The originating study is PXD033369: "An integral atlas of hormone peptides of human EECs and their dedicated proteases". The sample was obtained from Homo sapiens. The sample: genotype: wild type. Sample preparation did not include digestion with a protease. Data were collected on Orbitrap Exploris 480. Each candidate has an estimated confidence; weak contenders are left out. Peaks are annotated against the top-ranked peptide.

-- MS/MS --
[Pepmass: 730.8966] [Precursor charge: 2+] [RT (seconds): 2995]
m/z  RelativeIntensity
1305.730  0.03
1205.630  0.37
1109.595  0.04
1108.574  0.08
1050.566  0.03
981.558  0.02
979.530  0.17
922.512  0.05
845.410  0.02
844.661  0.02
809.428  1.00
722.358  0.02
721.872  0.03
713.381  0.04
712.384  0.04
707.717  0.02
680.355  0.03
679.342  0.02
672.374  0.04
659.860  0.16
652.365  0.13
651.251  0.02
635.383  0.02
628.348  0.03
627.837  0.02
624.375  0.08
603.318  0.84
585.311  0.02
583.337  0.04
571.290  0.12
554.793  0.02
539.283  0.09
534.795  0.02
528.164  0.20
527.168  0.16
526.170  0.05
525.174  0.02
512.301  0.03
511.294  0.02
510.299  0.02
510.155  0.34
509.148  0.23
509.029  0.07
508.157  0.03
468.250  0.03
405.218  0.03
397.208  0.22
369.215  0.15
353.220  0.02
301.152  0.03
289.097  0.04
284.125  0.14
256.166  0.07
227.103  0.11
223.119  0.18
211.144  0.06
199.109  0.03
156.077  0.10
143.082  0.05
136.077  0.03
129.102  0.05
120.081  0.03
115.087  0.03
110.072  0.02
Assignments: y1 +H 156.077 | y5 583.337 | y7 +PE 809.428 | y7^2 405.218 | y8 +L 922.512 | y9 +G 979.530 | y10 +E 1108.574 | y10^2 554.793 | y11 +P 1205.630 | y11^2 603.318 | y12^2 +L 659.860 | b2 +AA 143.082 | b3 +L 256.166 | b4 +P 353.220 | b6 +EG 539.283 | b7 +L 652.365 | b13 1305.730 | a2 115.087 | a7 624.375 | internal PE-CO 199.109 | internal LP 211.144 | internal PE 227.103 | internal PEG 284.125 | internal LPEG 397.208 | imm(H) 110.072
Best match: AALPEGLPEASRLH - 99%
PTMs: none; Calculated mass: 1459.7783 Da; Intensity explained: 63%; Organism: Homo sapiens; Stretches of unproven order: P8-E9, A10-L13